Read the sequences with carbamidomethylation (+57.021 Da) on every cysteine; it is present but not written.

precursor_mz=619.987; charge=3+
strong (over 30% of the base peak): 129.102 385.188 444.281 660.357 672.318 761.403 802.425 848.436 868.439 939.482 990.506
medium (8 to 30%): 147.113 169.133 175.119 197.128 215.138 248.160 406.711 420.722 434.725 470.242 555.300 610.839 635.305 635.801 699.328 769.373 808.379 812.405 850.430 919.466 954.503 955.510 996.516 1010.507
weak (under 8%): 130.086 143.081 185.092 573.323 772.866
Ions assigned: b6+ (672.318), y1-H2O+ (129.102), y8+ (848.436), b8+ (868.439), y6+ (660.357), y4+ (444.281), b7++ (385.188), y10+ (990.506), y7+ (761.403), b9+ (939.482), y9+ (919.466), y2+ (248.160), y1+ (147.113), int(PV-CO) (169.133), int(PV) (197.128), b9++ (470.242), y16-NH3++ (808.379), b8-H2O+ (850.430), b7+ (769.373), b10+ (1010.507), b14-NH3++ (699.328), b8++ (434.725), y1-NH3+ (130.086), y5+ (573.323), int(AA) (143.081)
Best candidate: KPETSEPVAASTSEPVTK
Probability correct: 0.99
PTMs: none
Elemental formula: C79H132N20O31
Theoretical neutral mass: 1856.9367 Da
Cleavages seen: 11 of 17
Observed mass: 1856.939 Da
Residues whose order the peaks leave open: K1-E6, P15-V16

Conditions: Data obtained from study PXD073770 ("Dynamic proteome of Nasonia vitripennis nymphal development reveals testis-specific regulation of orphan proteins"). The sample was obtained from Nasonia vitripennis. The protein sample was treated with trypsin for digestion. For these measurements the instrument was Q Exactive HF.